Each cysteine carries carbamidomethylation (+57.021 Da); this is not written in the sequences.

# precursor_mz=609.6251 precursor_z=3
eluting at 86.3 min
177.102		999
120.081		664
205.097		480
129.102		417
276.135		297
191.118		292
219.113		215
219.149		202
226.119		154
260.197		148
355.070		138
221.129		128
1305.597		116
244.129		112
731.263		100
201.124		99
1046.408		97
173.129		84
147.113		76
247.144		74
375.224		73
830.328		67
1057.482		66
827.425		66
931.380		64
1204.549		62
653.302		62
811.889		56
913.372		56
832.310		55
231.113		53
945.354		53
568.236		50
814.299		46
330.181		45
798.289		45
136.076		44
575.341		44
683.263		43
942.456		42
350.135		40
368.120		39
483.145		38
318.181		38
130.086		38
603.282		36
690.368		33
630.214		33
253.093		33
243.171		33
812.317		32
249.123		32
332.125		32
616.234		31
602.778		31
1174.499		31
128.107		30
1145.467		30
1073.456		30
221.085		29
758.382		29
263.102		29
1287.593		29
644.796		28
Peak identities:
  260.197 y2
  375.224 y3
  575.341 y5
  690.368 y6
  827.425 y7
  942.456 y8
  1057.482 y9
  1204.549 y10
  602.778 y10^2
  1305.597 y11
  653.302 y11^2
  811.889 y14^2
  205.097 b2
  276.135 b3
  243.171 y2-NH3
  1287.593 y11-H2O
  177.102 a2
  173.129 internal VT-CO
  191.118 internal FA-CO
  201.124 internal VT
  219.113 internal FA
  219.149 internal FV-CO
  221.129 internal TF-CO
  231.113 internal TF-H2O
  244.129 internal DK
  247.144 internal FV
  249.123 internal TF
  253.093 internal DH
  263.102 internal FD
  318.181 internal AFV
  368.120 internal DDH
  483.145 internal DDHD
  120.081 immonium F
  603.282 y10^2 13C
First choice: GFAFVTFDDHDTVDKI, very strong, 99%
Molecular formula: C84H119N19O27; Precursor neutral mass: 1825.853 Da; Stretches of unproven order: G1-F2, F4-V5, T12-V13, K15-I16

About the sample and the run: In terms of species, the sample is from Homo sapiens. Experimental condition: clinical group: histologically normal; time: fetal; material: liver; extract: basic reversed-phase peptide fractionation; method: basic reversed-phase fractionation, LTQ Orbitrap Elite; fraction: 22. MS2 fragmentation method: HCD.